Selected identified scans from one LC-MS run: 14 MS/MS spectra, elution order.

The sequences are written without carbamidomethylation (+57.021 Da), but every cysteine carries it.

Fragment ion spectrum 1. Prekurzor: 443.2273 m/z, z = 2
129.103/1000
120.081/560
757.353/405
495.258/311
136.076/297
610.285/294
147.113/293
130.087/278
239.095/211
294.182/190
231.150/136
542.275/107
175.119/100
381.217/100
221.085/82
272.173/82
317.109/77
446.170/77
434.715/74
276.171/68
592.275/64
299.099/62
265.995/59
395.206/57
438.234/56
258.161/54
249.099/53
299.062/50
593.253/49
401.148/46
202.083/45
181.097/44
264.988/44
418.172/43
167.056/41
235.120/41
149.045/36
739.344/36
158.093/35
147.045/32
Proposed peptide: KFDGGSFK, high, 99%
Fragment assignments:
129.103/1000 = y1-H2O
120.081/560 = imm(F)
757.353/405 = y7
495.258/311 = y5
136.076/297 = unknown
610.285/294 = y6
147.113/293 = y1
130.087/278 = y1-NH3
239.095/211 = unknown
294.182/190 = y2
231.150/136 = unknown
542.275/107 = unknown
175.119/100 = unknown
381.217/100 = y3
221.085/82 = unknown
272.173/82 = unknown
317.109/77 = int(DGGS)
446.170/77 = unknown
434.715/74 = p-NH3++
276.171/68 = b2
592.275/64 = b6
299.099/62 = unknown
265.995/59 = unknown
395.206/57 = unknown
438.234/56 = y4
258.161/54 = b2-H2O
249.099/53 = unknown
299.062/50 = unknown
593.253/49 = y6-NH3
401.148/46 = unknown
202.083/45 = int(GGS)
181.097/44 = unknown
264.988/44 = unknown
418.172/43 = unknown
167.056/41 = unknown
235.120/41 = unknown
149.045/36 = unknown
739.344/36 = b7
158.093/35 = unknown
147.045/32 = unknown

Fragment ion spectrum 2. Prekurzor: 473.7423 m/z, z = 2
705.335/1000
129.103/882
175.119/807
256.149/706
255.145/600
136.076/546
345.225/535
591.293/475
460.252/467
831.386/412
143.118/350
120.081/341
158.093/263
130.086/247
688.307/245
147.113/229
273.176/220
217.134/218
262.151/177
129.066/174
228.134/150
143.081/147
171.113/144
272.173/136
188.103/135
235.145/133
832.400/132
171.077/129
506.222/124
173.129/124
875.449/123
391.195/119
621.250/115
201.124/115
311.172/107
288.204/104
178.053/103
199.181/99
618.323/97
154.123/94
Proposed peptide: AGINMDAVR, high, 99%
Fragment assignments:
705.335/1000 = y6
129.103/882 = unknown
175.119/807 = y1
256.149/706 = unknown
255.145/600 = unknown
136.076/546 = unknown
345.225/535 = y3
591.293/475 = y5
460.252/467 = y4
831.386/412 = unknown
143.118/350 = unknown
120.081/341 = unknown
158.093/263 = y1-NH3
130.086/247 = unknown
688.307/245 = y6-NH3
147.113/229 = unknown
273.176/220 = unknown
217.134/218 = unknown
262.151/177 = unknown
129.066/174 = b2
228.134/150 = unknown
143.081/147 = unknown
171.113/144 = unknown
272.173/136 = unknown
188.103/135 = unknown
235.145/133 = unknown
832.400/132 = unknown
171.077/129 = unknown
506.222/124 = unknown
173.129/124 = unknown
875.449/123 = y8
391.195/119 = unknown
621.250/115 = unknown
201.124/115 = unknown
311.172/107 = unknown
288.204/104 = unknown
178.053/103 = unknown
199.181/99 = unknown
618.323/97 = unknown
154.123/94 = unknown

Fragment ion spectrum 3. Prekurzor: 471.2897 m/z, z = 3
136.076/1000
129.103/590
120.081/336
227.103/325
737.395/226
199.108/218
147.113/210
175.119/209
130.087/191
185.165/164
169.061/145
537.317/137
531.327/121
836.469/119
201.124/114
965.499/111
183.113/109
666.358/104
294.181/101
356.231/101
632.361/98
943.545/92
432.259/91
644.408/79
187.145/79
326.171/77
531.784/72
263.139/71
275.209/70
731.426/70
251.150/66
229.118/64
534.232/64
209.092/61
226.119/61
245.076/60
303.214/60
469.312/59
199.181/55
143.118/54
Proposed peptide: LNKIPTIDEIKK, fairly high, 90%
Fragment assignments:
136.076/1000 = unknown
129.103/590 = y1-H2O
120.081/336 = unknown
227.103/325 = unknown
737.395/226 = unknown
199.108/218 = unknown
147.113/210 = y1
175.119/209 = unknown
130.087/191 = y1-NH3
185.165/164 = unknown
169.061/145 = unknown
537.317/137 = unknown
531.327/121 = unknown
836.469/119 = unknown
201.124/114 = unknown
965.499/111 = unknown
183.113/109 = unknown
666.358/104 = unknown
294.181/101 = unknown
356.231/101 = b3
632.361/98 = y5
943.545/92 = y8
432.259/91 = unknown
644.408/79 = unknown
187.145/79 = unknown
326.171/77 = unknown
531.784/72 = unknown
263.139/71 = unknown
275.209/70 = y2
731.426/70 = unknown
251.150/66 = unknown
229.118/64 = unknown
534.232/64 = unknown
209.092/61 = unknown
226.119/61 = unknown
245.076/60 = unknown
303.214/60 = unknown
469.312/59 = b4
199.181/55 = unknown
143.118/54 = unknown
Likely also present: EGYPEVAEAYKR/3 at m/z 471.23, with 175.12 y1, 303.21 y2, 537.32 y4, 666.36 y5, 737.40 y6, 836.47 y7, 965.50 y8

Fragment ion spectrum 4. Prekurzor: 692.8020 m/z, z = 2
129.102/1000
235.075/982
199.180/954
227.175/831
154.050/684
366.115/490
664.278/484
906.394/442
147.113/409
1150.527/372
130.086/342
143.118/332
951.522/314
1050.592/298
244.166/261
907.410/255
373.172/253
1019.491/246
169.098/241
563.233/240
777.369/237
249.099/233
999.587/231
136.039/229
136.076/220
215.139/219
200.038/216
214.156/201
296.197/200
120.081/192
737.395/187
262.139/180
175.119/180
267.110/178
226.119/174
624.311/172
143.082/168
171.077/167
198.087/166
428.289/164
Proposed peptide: SM[+15.9949]MIEITGDEDK, high, 99%
Fragment assignments:
129.102/1000 = y1-H2O
235.075/982 = b2
199.180/954 = unknown
227.175/831 = unknown
154.050/684 = unknown
366.115/490 = b3
664.278/484 = y6
906.394/442 = unknown
147.113/409 = y1
1150.527/372 = y10
130.086/342 = y1-NH3
143.118/332 = unknown
951.522/314 = unknown
1050.592/298 = unknown
244.166/261 = unknown
907.410/255 = unknown
373.172/253 = y3-H2O
1019.491/246 = y9
169.098/241 = unknown
563.233/240 = y5
777.369/237 = y7
249.099/233 = unknown
999.587/231 = unknown
136.039/229 = unknown
136.076/220 = unknown
215.139/219 = unknown
200.038/216 = unknown
214.156/201 = unknown
296.197/200 = unknown
120.081/192 = unknown
737.395/187 = unknown
262.139/180 = y2
175.119/180 = unknown
267.110/178 = unknown
226.119/174 = unknown
624.311/172 = unknown
143.082/168 = unknown
171.077/167 = b2-CH4SO
198.087/166 = unknown
428.289/164 = unknown

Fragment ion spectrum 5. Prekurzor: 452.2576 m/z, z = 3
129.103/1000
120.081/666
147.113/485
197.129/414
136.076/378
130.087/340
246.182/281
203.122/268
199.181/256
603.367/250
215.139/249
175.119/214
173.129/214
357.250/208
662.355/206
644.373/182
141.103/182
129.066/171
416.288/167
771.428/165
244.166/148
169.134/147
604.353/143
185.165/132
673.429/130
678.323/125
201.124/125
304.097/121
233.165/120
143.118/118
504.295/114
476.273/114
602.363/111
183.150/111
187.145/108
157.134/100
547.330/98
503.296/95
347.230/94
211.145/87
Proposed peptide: NEVLKGEDLPIK, fairly high, 90%
Fragment assignments:
129.103/1000 = y1-H2O
120.081/666 = unknown
147.113/485 = y1
197.129/414 = unknown
136.076/378 = unknown
130.087/340 = y1-NH3
246.182/281 = unknown
203.122/268 = unknown
199.181/256 = unknown
603.367/250 = unknown
215.139/249 = unknown
175.119/214 = unknown
173.129/214 = unknown
357.250/208 = y3
662.355/206 = unknown
644.373/182 = unknown
141.103/182 = unknown
129.066/171 = unknown
416.288/167 = unknown
771.428/165 = y7
244.166/148 = unknown
169.134/147 = unknown
604.353/143 = unknown
185.165/132 = unknown
673.429/130 = unknown
678.323/125 = unknown
201.124/125 = unknown
304.097/121 = unknown
233.165/120 = unknown
143.118/118 = unknown
504.295/114 = unknown
476.273/114 = unknown
602.363/111 = unknown
183.150/111 = unknown
187.145/108 = unknown
157.134/100 = unknown
547.330/98 = y10-H2O++
503.296/95 = unknown
347.230/94 = unknown
211.145/87 = unknown

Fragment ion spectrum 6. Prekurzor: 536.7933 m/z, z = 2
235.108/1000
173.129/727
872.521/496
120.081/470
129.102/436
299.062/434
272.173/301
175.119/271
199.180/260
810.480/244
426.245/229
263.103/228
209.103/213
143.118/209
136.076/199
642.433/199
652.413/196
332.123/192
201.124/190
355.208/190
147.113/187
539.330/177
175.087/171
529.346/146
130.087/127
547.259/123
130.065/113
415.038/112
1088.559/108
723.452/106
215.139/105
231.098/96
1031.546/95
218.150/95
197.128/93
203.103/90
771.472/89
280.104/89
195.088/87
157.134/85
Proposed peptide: DFSAIIAHAK, high, 99%
Fragment assignments:
235.108/1000 = a2
173.129/727 = unknown
872.521/496 = unknown
120.081/470 = imm(F)
129.102/436 = y1-H2O
299.062/434 = unknown
272.173/301 = unknown
175.119/271 = unknown
199.180/260 = unknown
810.480/244 = y8
426.245/229 = y4
263.103/228 = b2
209.103/213 = int(AH)
143.118/209 = unknown
136.076/199 = unknown
642.433/199 = unknown
652.413/196 = y6
332.123/192 = b3-H2O
201.124/190 = y2-NH3
355.208/190 = y3
147.113/187 = y1
539.330/177 = y5
175.087/171 = unknown
529.346/146 = unknown
130.087/127 = y1-NH3
547.259/123 = unknown
130.065/113 = unknown
415.038/112 = unknown
1088.559/108 = unknown
723.452/106 = y7
215.139/105 = unknown
231.098/96 = unknown
1031.546/95 = unknown
218.150/95 = y2
197.128/93 = unknown
203.103/90 = unknown
771.472/89 = unknown
280.104/89 = unknown
195.088/87 = unknown
157.134/85 = unknown

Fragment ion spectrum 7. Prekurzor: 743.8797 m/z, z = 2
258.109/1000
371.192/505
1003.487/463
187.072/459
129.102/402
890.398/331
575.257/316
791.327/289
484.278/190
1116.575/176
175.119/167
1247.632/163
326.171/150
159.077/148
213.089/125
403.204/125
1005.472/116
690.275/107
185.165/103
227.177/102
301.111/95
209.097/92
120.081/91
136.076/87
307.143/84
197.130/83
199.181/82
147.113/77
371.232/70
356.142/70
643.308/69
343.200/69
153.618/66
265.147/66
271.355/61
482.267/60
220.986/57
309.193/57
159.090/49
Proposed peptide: DAALILVTDGDNNR, high, 99%
Fragment assignments:
258.109/1000 = b3
371.192/505 = b4
1003.487/463 = y9
187.072/459 = b2
129.102/402 = unknown
890.398/331 = y8
575.257/316 = y5
791.327/289 = y7
484.278/190 = b5
1116.575/176 = y10
175.119/167 = y1
1247.632/163 = unknown
326.171/150 = unknown
159.077/148 = a2
213.089/125 = unknown
403.204/125 = y3
1005.472/116 = unknown
690.275/107 = y6
185.165/103 = unknown
227.177/102 = int(LI)
301.111/95 = unknown
209.097/92 = unknown
120.081/91 = unknown
136.076/87 = unknown
307.143/84 = unknown
197.130/83 = unknown
199.181/82 = int(LI-CO)
147.113/77 = unknown
371.232/70 = unknown
356.142/70 = unknown
643.308/69 = unknown
343.200/69 = a4
153.618/66 = unknown
265.147/66 = unknown
271.355/61 = unknown
482.267/60 = unknown
220.986/57 = unknown
309.193/57 = unknown
159.090/49 = unknown

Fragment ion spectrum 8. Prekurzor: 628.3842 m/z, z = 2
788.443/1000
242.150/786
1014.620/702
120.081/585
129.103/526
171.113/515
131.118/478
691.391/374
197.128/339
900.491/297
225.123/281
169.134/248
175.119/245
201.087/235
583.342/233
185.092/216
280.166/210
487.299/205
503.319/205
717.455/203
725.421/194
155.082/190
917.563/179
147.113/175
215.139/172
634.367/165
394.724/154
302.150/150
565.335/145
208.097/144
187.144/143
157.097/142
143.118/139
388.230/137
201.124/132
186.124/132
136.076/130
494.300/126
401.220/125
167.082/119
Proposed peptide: IQPSITLAITAK, fairly high, 90%
Fragment assignments:
788.443/1000 = unknown
242.150/786 = b2
1014.620/702 = y10
120.081/585 = unknown
129.103/526 = y1-H2O
171.113/515 = unknown
131.118/478 = unknown
691.391/374 = unknown
197.128/339 = unknown
900.491/297 = unknown
225.123/281 = b2-NH3
169.134/248 = unknown
175.119/245 = unknown
201.087/235 = unknown
583.342/233 = int(PSITLA)
185.092/216 = unknown
280.166/210 = unknown
487.299/205 = unknown
503.319/205 = y5
717.455/203 = y7
725.421/194 = unknown
155.082/190 = unknown
917.563/179 = y9
147.113/175 = y1
215.139/172 = unknown
634.367/165 = unknown
394.724/154 = unknown
302.150/150 = unknown
565.335/145 = unknown
208.097/144 = unknown
187.144/143 = unknown
157.097/142 = unknown
143.118/139 = unknown
388.230/137 = unknown
201.124/132 = y2-NH3
186.124/132 = unknown
136.076/130 = unknown
494.300/126 = unknown
401.220/125 = unknown
167.082/119 = unknown

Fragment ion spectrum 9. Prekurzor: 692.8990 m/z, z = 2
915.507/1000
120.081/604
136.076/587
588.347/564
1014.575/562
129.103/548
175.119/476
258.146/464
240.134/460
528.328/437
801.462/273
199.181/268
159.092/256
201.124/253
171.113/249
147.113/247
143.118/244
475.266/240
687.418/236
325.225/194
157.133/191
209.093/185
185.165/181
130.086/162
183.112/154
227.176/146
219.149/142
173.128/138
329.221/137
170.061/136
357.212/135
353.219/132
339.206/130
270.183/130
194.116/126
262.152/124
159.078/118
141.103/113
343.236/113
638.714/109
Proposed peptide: IGSLVNNVINVSR, high, 99%
Fragment assignments:
915.507/1000 = y8
120.081/604 = unknown
136.076/587 = unknown
588.347/564 = y5
1014.575/562 = y9
129.103/548 = unknown
175.119/476 = y1
258.146/464 = b3
240.134/460 = b3-H2O
528.328/437 = unknown
801.462/273 = y7
199.181/268 = unknown
159.092/256 = unknown
201.124/253 = int(SL)
171.113/249 = b2
147.113/247 = unknown
143.118/244 = a2
475.266/240 = y4
687.418/236 = y6
325.225/194 = unknown
157.133/191 = unknown
209.093/185 = unknown
185.165/181 = unknown
130.086/162 = unknown
183.112/154 = int(SL-H2O)
227.176/146 = unknown
219.149/142 = unknown
173.128/138 = int(SL-CO)
329.221/137 = unknown
170.061/136 = unknown
357.212/135 = int(GSLV)
353.219/132 = b4-H2O
339.206/130 = unknown
270.183/130 = unknown
194.116/126 = unknown
262.152/124 = y2
159.078/118 = unknown
141.103/113 = unknown
343.236/113 = unknown
638.714/109 = unknown

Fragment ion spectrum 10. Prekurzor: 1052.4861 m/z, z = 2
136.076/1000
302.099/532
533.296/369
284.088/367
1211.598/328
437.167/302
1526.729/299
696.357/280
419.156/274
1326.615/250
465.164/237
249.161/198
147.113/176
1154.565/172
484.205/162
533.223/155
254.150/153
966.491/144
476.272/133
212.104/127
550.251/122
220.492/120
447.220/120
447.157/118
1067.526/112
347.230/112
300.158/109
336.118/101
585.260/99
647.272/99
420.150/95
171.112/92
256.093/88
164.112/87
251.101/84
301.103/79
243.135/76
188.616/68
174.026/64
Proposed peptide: EGDYISLDGSTGNVYGESIK, high, 99%
Fragment assignments:
136.076/1000 = imm(Y)
302.099/532 = b3
533.296/369 = y5
284.088/367 = b3-H2O
1211.598/328 = y12
437.167/302 = a4
1526.729/299 = y15
696.357/280 = y6
419.156/274 = unknown
1326.615/250 = y13
465.164/237 = b4
249.161/198 = unknown
147.113/176 = y1
1154.565/172 = y11
484.205/162 = unknown
533.223/155 = unknown
254.150/153 = unknown
966.491/144 = y9
476.272/133 = y4
212.104/127 = unknown
550.251/122 = unknown
220.492/120 = unknown
447.220/120 = unknown
447.157/118 = b4-H2O
1067.526/112 = y10
347.230/112 = y3
300.158/109 = unknown
336.118/101 = int(GDY)
585.260/99 = unknown
647.272/99 = b6-H2O
420.150/95 = unknown
171.112/92 = unknown
256.093/88 = unknown
164.112/87 = unknown
251.101/84 = unknown
301.103/79 = unknown
243.135/76 = unknown
188.616/68 = unknown
174.026/64 = unknown

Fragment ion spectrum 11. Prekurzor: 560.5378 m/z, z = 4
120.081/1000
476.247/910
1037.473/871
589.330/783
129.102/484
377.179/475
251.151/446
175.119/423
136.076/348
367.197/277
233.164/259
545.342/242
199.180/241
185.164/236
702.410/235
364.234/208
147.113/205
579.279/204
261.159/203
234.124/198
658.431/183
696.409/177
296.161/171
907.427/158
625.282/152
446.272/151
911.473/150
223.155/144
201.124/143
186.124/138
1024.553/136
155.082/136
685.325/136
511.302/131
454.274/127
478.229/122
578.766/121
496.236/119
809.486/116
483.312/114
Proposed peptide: GKYETIFILHPSLDEEGYK, fairly high, 90%
Fragment assignments:
120.081/1000 = imm(F)
476.247/910 = unknown
1037.473/871 = y9
589.330/783 = unknown
129.102/484 = y1-H2O
377.179/475 = unknown
251.151/446 = unknown
175.119/423 = unknown
136.076/348 = imm(Y)
367.197/277 = y3
233.164/259 = unknown
545.342/242 = unknown
199.180/241 = unknown
185.164/236 = unknown
702.410/235 = unknown
364.234/208 = int(ILH)
147.113/205 = y1
579.279/204 = b5
261.159/203 = unknown
234.124/198 = unknown
658.431/183 = unknown
696.409/177 = unknown
296.161/171 = unknown
907.427/158 = unknown
625.282/152 = y5
446.272/151 = unknown
911.473/150 = unknown
223.155/144 = unknown
201.124/143 = unknown
186.124/138 = b2
1024.553/136 = unknown
155.082/136 = unknown
685.325/136 = unknown
511.302/131 = int(FILH)
454.274/127 = unknown
478.229/122 = b4
578.766/121 = y10-H2O++
496.236/119 = y4
809.486/116 = unknown
483.312/114 = unknown

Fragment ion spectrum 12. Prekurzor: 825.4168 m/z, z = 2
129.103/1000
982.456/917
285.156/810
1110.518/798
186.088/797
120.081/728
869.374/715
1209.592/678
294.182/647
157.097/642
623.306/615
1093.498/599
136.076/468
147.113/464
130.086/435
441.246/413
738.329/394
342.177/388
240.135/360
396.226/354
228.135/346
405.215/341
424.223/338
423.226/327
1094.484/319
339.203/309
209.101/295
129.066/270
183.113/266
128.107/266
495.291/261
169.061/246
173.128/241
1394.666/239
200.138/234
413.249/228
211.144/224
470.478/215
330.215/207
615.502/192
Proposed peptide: VGVGQVQIMDAEEFK, high, 99%
Fragment assignments:
129.103/1000 = a2
982.456/917 = y8
285.156/810 = int(VGQ)
1110.518/798 = y9
186.088/797 = int(GQ)
120.081/728 = imm(F)
869.374/715 = y7
1209.592/678 = y10
294.182/647 = y2
157.097/642 = b2
623.306/615 = y5
1093.498/599 = y9-NH3
136.076/468 = unknown
147.113/464 = y1
130.086/435 = y1-NH3
441.246/413 = b5
738.329/394 = y6
342.177/388 = int(GVGQ)
240.135/360 = unknown
396.226/354 = unknown
228.135/346 = int(QV)
405.215/341 = y3-H2O
424.223/338 = b5-NH3
423.226/327 = y3
1094.484/319 = unknown
339.203/309 = unknown
209.101/295 = unknown
129.066/270 = unknown
183.113/266 = unknown
128.107/266 = unknown
495.291/261 = unknown
169.061/246 = unknown
173.128/241 = unknown
1394.666/239 = y12
200.138/234 = int(QV-CO)
413.249/228 = a5
211.144/224 = unknown
470.478/215 = unknown
330.215/207 = unknown
615.502/192 = unknown

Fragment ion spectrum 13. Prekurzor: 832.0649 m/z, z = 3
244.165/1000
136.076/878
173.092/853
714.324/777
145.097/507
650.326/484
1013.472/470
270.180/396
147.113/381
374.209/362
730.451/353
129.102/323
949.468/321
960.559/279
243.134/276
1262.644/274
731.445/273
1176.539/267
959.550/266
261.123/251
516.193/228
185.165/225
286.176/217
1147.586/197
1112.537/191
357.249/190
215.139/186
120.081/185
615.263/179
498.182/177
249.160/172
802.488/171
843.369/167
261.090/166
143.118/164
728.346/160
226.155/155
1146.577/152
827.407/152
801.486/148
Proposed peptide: TALEQTLSTMELYGLEPEM[+15.9949]GHK, fairly high, 90%
Fragment assignments:
244.165/1000 = unknown
136.076/878 = imm(Y)
173.092/853 = b2
714.324/777 = y6
145.097/507 = a2
650.326/484 = y6-CH4SO
1013.472/470 = y9
270.180/396 = unknown
147.113/381 = y1
374.209/362 = unknown
730.451/353 = unknown
129.102/323 = y1-H2O
949.468/321 = y9-CH4SO
960.559/279 = unknown
243.134/276 = unknown
1262.644/274 = unknown
731.445/273 = unknown
1176.539/267 = y10
959.550/266 = unknown
261.123/251 = unknown
516.193/228 = unknown
185.165/225 = unknown
286.176/217 = b3
1147.586/197 = unknown
1112.537/191 = y10-CH4SO
357.249/190 = unknown
215.139/186 = unknown
120.081/185 = unknown
615.263/179 = unknown
498.182/177 = unknown
249.160/172 = unknown
802.488/171 = unknown
843.369/167 = y7
261.090/166 = unknown
143.118/164 = unknown
728.346/160 = unknown
226.155/155 = unknown
1146.577/152 = unknown
827.407/152 = b8-NH3
801.486/148 = unknown

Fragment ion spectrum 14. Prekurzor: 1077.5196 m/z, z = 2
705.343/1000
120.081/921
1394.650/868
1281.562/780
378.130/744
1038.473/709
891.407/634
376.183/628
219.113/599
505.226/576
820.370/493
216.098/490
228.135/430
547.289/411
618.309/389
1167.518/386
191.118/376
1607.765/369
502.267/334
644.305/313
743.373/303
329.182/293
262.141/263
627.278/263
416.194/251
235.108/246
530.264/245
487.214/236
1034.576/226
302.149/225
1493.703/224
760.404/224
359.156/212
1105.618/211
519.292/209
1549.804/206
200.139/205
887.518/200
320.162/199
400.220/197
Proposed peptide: FATNLNVLNEFADSLENDK, high, 99%
Fragment assignments:
705.343/1000 = y6
120.081/921 = imm(F)
1394.650/868 = y12
1281.562/780 = y11
378.130/744 = unknown
1038.473/709 = y9
891.407/634 = y8
376.183/628 = y3
219.113/599 = b2
505.226/576 = y4
820.370/493 = y7
216.098/490 = int(TN)
228.135/430 = int(NL)
547.289/411 = b5
618.309/389 = y5
1167.518/386 = y10
191.118/376 = a2
1607.765/369 = y14
502.267/334 = unknown
644.305/313 = b6-NH3
743.373/303 = b7-NH3
329.182/293 = int(TNL)
262.141/263 = y2
627.278/263 = unknown
416.194/251 = b4-H2O
235.108/246 = unknown
530.264/245 = b5-NH3
487.214/236 = y4-H2O
1034.576/226 = unknown
302.149/225 = b3-H2O
1493.703/224 = y13
760.404/224 = b7
359.156/212 = y3-NH3
1105.618/211 = unknown
519.292/209 = a5
1549.804/206 = unknown
200.139/205 = int(NL-CO)
887.518/200 = unknown
320.162/199 = b3
400.220/197 = int(ATNL)

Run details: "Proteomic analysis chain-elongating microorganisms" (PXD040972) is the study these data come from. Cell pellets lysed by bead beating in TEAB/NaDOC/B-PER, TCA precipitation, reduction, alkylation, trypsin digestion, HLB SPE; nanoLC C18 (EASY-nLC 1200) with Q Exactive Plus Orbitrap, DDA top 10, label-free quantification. The sample: organism: Clostridium kluyveri-dominated enrichment culture; material: cell pellet; medium: mineral medium. The peptides come from proteins digested with trypsin. Fragmentation = HCD.